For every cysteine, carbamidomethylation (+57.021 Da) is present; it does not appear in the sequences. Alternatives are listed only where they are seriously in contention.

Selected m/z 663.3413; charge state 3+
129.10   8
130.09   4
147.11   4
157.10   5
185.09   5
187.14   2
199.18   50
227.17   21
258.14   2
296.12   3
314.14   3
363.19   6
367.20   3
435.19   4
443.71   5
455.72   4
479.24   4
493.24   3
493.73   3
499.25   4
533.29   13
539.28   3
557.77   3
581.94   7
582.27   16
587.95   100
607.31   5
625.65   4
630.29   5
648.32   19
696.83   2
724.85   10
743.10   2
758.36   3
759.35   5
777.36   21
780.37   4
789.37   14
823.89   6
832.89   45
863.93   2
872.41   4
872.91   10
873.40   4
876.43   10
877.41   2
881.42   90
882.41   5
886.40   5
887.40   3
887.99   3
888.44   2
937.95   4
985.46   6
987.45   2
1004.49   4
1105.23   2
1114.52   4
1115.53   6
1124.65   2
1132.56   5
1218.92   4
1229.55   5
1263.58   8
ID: ILPSEGKMQQVEN[Deamidated]GLSEK
Confidence: 90%
Modifications: deamidation on N13; Theoretical neutral mass: 1986.9932 Da; Error: +4.5 ppm; Protein's organism: Homo sapiens; Neutral mass: 1987.002 Da; Stretches of unproven order: G6-K7, M8-Q9, G14-L15, S16-E17
Labelled peaks:
129.10   8 (y1-H2O)
130.09   4 (y1-NH3)
147.11   4 (y1)
157.10   5 (PS-CO internal)
185.09   5 (PS internal)
187.14   2 (unassigned)
199.18   50 (a2)
227.17   21 (b2)
258.14   2 (y2-H2O)
296.12   3 (PSE-H2O internal)
314.14   3 (PSE internal)
363.19   6 (y3)
367.20   3 (unassigned)
435.19   4 (unassigned)
443.71   5 (unassigned)
455.72   4 (unassigned)
479.24   4 (unassigned)
493.24   3 (unassigned)
493.73   3 (unassigned)
499.25   4 (PSEGK internal)
533.29   13 (y5)
539.28   3 (unassigned)
557.77   3 (y10-H2O++)
581.94   7 (unassigned)
582.27   16 (unassigned)
587.95   100 (y16+++)
607.31   5 (unassigned)
625.65   4 (unassigned)
630.29   5 (unassigned)
648.32   19 (y6)
696.83   2 (unassigned)
724.85   10 (y13++)
743.10   2 (unassigned)
758.36   3 (unassigned)
759.35   5 (y7-H2O)
777.36   21 (y7)
780.37   4 (y14-H2O++)
789.37   14 (y14++)
823.89   6 (y15-H2O++)
832.89   45 (y15++)
863.93   2 (unassigned)
872.41   4 (y16-H2O++)
872.91   10 (unassigned)
873.40   4 (unassigned)
876.43   10 (y8)
877.41   2 (unassigned)
881.42   90 (y16++)
882.41   5 (unassigned)
886.40   5 (unassigned)
887.40   3 (unassigned)
887.99   3 (unassigned)
888.44   2 (unassigned)
937.95   4 (y17++)
985.46   6 (unassigned)
987.45   2 (y9-NH3)
1004.49   4 (y9)
1105.23   2 (unassigned)
1114.52   4 (y10-H2O)
1115.53   6 (y10-H2O M+1)
1124.65   2 (unassigned)
1132.56   5 (unassigned)
1218.92   4 (unassigned)
1229.55   5 (unassigned)
1263.58   8 (y11)

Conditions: The sample under study is from Homo sapiens. Acquired with HCD fragmentation.